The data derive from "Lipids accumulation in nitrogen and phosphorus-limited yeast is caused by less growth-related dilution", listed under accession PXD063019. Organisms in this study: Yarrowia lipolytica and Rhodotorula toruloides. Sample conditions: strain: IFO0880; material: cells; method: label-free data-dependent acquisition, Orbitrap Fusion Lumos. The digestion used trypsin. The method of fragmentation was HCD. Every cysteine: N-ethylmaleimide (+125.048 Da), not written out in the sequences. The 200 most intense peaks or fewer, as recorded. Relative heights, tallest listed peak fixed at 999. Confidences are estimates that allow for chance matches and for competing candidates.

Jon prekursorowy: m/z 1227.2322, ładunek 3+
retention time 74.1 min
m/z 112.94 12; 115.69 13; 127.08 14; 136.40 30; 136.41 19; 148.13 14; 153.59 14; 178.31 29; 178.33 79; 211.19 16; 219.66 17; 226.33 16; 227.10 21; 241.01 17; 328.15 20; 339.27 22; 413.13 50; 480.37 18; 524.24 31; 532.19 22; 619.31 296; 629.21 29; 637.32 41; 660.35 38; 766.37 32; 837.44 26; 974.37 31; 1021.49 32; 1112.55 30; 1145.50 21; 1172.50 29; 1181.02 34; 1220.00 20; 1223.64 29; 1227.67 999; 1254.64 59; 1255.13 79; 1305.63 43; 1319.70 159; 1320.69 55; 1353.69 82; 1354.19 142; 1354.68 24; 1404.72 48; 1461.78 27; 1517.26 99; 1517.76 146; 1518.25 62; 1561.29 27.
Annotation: [(524.24, "y4+"), (637.32, "y5+ +L"), (837.44, "y7+ +SI"), (1319.70, "y12+"), (660.35, "y12++"), (1461.78, "y14+ +AA"), (1254.64, "y24++"), (1353.69, "y26++ +PT"), (1517.26, "y29++ +PET"), (974.37, "b9+"), (1145.50, "b22++"), (1181.02, "b23++ +A"), (619.31, "y5-H2O+"), (1112.55, "y21-NH3++"), (413.13, "b4-H2O+"), (629.21, "b6-H2O+"), (1172.50, "b23-NH3++"), (328.15, "PET internal"), (1255.13, "y24++ isotope"), (1320.69, "y12+ isotope"), (1354.19, "y26++ isotope"), (1354.68, "y26++ 2nd isotope"), (1517.76, "y29++ isotope"), (1518.25, "y29++ 2nd isotope")]
Candidate: EEGDESPETPTPAVQHEAAQDAAPASVQSILFDDK (confidence 0.90)
Modifications: none
Formula: C156H239N41O62
Explained intensity: 50%
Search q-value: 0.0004
Precursor neutral mass: 3678.675 Da